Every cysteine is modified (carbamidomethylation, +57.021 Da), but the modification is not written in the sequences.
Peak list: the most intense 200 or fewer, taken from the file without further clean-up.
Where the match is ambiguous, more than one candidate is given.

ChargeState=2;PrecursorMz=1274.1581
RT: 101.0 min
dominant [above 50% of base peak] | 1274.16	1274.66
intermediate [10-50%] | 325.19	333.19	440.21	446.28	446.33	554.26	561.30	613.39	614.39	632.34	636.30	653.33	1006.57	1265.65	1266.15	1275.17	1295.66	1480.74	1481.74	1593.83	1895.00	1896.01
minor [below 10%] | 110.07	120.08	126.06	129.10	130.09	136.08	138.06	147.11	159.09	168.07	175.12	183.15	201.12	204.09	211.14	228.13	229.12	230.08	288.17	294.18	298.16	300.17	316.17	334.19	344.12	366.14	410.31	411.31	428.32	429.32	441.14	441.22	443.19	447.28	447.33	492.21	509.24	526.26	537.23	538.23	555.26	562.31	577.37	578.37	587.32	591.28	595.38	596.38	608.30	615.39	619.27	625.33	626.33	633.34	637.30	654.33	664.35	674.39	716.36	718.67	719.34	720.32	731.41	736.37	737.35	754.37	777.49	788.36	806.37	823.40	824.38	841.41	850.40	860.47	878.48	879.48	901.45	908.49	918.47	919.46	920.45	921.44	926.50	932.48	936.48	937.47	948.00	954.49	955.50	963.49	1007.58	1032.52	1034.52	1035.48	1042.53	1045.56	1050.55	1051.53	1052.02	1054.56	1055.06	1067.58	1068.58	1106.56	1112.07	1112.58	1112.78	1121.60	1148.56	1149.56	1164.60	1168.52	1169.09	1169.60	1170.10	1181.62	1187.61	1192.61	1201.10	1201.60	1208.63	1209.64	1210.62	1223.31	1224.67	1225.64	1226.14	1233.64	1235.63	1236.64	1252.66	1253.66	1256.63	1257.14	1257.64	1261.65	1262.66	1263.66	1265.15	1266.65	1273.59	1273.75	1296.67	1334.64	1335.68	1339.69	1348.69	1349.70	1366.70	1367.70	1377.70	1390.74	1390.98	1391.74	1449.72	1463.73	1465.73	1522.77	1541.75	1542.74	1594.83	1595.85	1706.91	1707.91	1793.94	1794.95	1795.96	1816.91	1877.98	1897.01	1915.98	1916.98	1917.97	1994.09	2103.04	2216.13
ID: PLNDNVTSLLNASSDKFVADLWK - firm
Modified residues: none | Molecular formula: C114H179N29O37 | Cleavages seen: 22 of 22 | Taxon: Homo sapiens
Explained peaks:
mz,ion
120.08,imm(F)
129.10,y1-18
130.09,y1-17
147.11,y1
159.09,imm(W)
183.15,a2
201.12,int VT
211.14,b2
228.13,int LN
229.12,int DL
230.08,int ND
300.17,int LW
316.17,y2-17
325.19,b3
333.19,y2
334.19,y2 M+1
344.12,int NDN
440.21,b4
441.22,b4 M+1
443.19,int NDNV
446.28,y3
447.28,y3 M+1
526.26,a5
537.23,b5-17
538.23,b5-17 M+1
554.26,b5
555.26,b5 M+1
561.30,y4
562.31,y4 M+1
625.33,a6
626.33,a6 M+1
632.34,y5
633.34,y5 M+1
636.30,b6-17
637.30,b6-17 M+1
653.33,b6
654.33,b6 M+1
731.41,y6
736.37,b7-18
737.35,b7-17
754.37,b7
823.40,b8-18
824.38,b8-17
841.41,b8
860.47,y7-18
878.48,y7
879.48,y7 M+1
926.50,a9
936.48,b9-18
948.00,y17(2+)
954.49,b9
955.50,b9 M+1
1006.57,y8
1007.58,y8 M+1
1045.56,y19-18(2+)
1050.55,b10-17
1051.53,b20(2+)
1054.56,y19(2+)
1055.06,y19(2+) M+1
1067.58,b10
1068.58,b10 M+1
1112.07,y20(2+)
1112.58,y20(2+) M+1
1121.60,y9
1164.60,b11-17
1169.09,y21(2+)
1169.60,y21(2+) M+1
1170.10,y21(2+) M+2
1181.62,b11
1201.10,b22(2+)
1201.60,b22(2+) M+1
1208.63,y10
1209.64,y10 M+1
1224.67,a12
1225.64,y22(2+)
1226.14,y22(2+) M+1
1235.63,b12-17
1252.66,b12
1253.66,b12 M+1
1265.15,parent-18(2+)
1265.65,parent-17(2+)
1266.15,parent-17(2+) M+1
1266.65,parent-17(2+) M+2
1274.16,parent(2+)
1274.66,parent(2+) M+1
1275.17,parent(2+) M+2
1295.66,y11
1296.67,y11 M+1
1339.69,b13
1348.69,y12-18
1349.70,y12-18 M+1
1366.70,y12
1367.70,y12 M+1
1463.73,y13-17
1480.74,y13
1481.74,y13 M+1
1541.75,b15
1542.74,b15 M+1
1593.83,y14
1594.83,y14 M+1
1706.91,y15
1707.91,y15 M+1
1793.94,y16
1794.95,y16 M+1
1795.96,y16 M+2
1816.91,b17
1877.98,y17-17
1895.00,y17
1896.01,y17 M+1
1897.01,y17 M+2
1915.98,b18
1916.98,b18 M+1

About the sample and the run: The sample was sourced from Homo sapiens. Experimental condition: material: kidney tissue; method: LC-MS/MS, Q Exactive HF. Fragmentation mode: HCD.